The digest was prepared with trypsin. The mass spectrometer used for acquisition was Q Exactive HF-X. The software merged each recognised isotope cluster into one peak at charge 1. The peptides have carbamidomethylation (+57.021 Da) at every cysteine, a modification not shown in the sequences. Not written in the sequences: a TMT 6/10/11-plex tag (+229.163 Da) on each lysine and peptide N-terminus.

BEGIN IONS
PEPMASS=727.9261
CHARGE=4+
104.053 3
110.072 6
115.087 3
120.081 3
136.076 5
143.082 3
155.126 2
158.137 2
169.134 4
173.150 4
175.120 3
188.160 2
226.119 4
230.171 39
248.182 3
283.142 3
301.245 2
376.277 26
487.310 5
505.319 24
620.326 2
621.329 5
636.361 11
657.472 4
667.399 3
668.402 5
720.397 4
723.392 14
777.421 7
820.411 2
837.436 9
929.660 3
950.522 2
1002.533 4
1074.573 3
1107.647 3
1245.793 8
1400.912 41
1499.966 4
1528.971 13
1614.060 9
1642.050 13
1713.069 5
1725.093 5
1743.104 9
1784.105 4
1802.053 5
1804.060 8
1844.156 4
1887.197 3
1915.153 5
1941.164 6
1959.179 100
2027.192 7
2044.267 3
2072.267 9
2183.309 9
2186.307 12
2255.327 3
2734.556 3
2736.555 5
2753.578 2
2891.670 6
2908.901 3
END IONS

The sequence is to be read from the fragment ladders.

The precursor at m/z 727.9261, charge 4+, has a neutral mass of 2907.675 Da.

y series, reading in from the C-terminus, initial value water plus a proton (19.018):
y1 376.277: +357.259 = K(+229.16)
y2 505.319: +129.042 = E
y3 636.361: +131.042 = M
y4 723.392: +87.031 = S
y5 837.436: +114.044 = N
y6 950.522: +113.086 = L/I
MH+ exceeds the last y ion by 1958.16, corresponding to a gap, not read here

b ions, from the N-terminus, starting at a proton (1.007):
b? 1400.912: +1399.905 = a gap, not read here
b? 1528.971: +128.059 = Q
b? 1642.050: +113.079 = L/I
b? 1743.104: +101.054 = T
b? 1844.156: +101.052 = T
b? 1959.179: +115.023 = D
b? 2072.267: +113.088 = L/I
b? 2186.307: +114.040 = N

Together the steps give (1399.905 Da)QLTTDLNSMEK, with each open stretch written as its mass. Mass does not tell L from I, so L stands for either.

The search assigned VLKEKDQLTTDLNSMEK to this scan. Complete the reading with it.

1399.905: (+229.16)-VLK(+229.16)EK(+229.16)D, 1399.901 by calculation
Total: 2907.676 Da calculated, 2907.675 Da from the precursor.

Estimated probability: 0.99
Ions assigned: immonium M at 104.053 | whole tag at 230.171 | a_1 at 301.245 | y_1 at 376.277 | y_2-H2O at 487.310 | y_2 at 505.319 | y_3 at 636.361 | y_4 at 723.392 | y_5-NH3 at 820.411 | y_5 at 837.436 | y_6 at 950.522 | b_6 at 1400.912 | b_7 at 1528.971 | a_8 at 1614.060 | b_8 at 1642.050 | b_9-H2O at 1725.093 | b_9 at 1743.104 | b_10 at 1844.156 | b_11-H2O at 1941.164 | b_11 at 1959.179 | a_12 at 2044.267 | b_12 at 2072.267 | b_13 at 2186.307 | b_14-H2O at 2255.327